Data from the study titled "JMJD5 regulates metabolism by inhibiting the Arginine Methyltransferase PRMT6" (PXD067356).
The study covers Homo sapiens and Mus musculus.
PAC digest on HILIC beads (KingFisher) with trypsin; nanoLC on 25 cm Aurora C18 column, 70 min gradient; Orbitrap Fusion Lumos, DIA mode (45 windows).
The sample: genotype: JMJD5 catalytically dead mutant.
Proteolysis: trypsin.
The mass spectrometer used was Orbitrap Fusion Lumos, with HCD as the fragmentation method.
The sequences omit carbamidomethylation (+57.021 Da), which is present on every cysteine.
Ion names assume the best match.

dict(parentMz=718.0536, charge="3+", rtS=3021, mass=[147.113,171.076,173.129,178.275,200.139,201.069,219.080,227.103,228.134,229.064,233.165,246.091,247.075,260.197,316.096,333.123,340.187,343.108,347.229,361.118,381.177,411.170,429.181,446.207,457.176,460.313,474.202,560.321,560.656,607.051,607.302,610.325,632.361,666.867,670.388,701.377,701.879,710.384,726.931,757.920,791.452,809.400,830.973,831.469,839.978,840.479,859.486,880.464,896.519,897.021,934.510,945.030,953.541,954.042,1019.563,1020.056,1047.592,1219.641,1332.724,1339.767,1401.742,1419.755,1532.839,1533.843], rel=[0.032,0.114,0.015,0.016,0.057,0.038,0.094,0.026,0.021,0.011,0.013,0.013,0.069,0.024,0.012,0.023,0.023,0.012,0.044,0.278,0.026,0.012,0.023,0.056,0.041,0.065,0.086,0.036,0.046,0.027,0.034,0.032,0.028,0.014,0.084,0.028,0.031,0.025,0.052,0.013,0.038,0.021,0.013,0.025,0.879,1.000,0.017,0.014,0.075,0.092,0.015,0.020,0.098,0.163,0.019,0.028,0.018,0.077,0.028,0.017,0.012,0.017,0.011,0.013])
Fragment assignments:
m/z 147.113: y1 +K
m/z 260.197: y2 +I
m/z 347.229: y3 +S
m/z 460.313: y4 +I
m/z 632.361: y6 +GD
m/z 859.486: y8 +NI
m/z 1339.767: y12
m/z 670.388: y12^2+
m/z 726.931: y13^2+ +I
m/z 791.452: y14^2+ +E
m/z 839.978: y15^2+ +P
m/z 896.519: y16^2+ +L
m/z 954.042: y17^2+ +N(+0.98)
m/z 1019.563: y18^2+ +M
m/z 246.091: b2 +NM
m/z 361.118: b3 +N(+0.98)
m/z 474.202: b4 +L
m/z 830.973: y15-18^2+
m/z 831.469: y15-17^2+
m/z 945.030: y17-18^2+
m/z 229.064: b2-17
m/z 343.108: b3-18
m/z 457.176: b4-17
m/z 333.123: a3
m/z 446.207: a4
m/z 200.139: int(NI-28)
m/z 219.080: int(MN(+0.98)-28)
m/z 227.103: int(PE)
m/z 228.134: int(NI)
m/z 247.075: int(MN(+0.98))
m/z 340.187: int(LPE)
m/z 840.479: y15^2+ iso1
m/z 897.021: y16^2+ iso1
m/z 1020.056: y18^2+ iso1
Top candidate: NMN(+0.98)LPEIPRNINIGDISIK - favoured; N(+0.98)MNLPEIPRNINIGDISIK - outside chance
The doubt is over which residue is modified.
Observed mass: 2151.139 Da